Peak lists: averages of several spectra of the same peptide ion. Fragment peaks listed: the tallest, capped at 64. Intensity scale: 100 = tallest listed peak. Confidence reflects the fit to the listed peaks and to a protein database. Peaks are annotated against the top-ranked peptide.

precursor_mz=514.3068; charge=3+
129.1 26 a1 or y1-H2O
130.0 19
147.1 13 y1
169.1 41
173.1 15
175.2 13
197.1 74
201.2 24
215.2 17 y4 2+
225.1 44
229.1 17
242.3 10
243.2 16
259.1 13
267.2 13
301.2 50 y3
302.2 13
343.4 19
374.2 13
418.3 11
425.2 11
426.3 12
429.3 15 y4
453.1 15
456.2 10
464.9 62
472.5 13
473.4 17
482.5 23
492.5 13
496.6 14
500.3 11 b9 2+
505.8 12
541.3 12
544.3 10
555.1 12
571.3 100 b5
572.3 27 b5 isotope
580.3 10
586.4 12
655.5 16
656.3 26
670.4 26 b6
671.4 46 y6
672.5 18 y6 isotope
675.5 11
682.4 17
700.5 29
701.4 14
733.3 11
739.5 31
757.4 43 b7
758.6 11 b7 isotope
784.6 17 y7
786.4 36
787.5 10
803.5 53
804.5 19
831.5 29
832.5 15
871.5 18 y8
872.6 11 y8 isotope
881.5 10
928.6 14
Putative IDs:
#1 RVLSDVSLELKPGK	high
Calculated monoisotopic mass: 1539.8984 Da | Intensity explained: 32% | Bonds covered: 8 of 13 | Species: Escherichia coli | Residues whose order the peaks leave open: R1-D5, P12-G13

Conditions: Taxon: Escherichia coli. Fragmentation technique: HCD. MS2 resolution: low (0.5 m/z tolerance).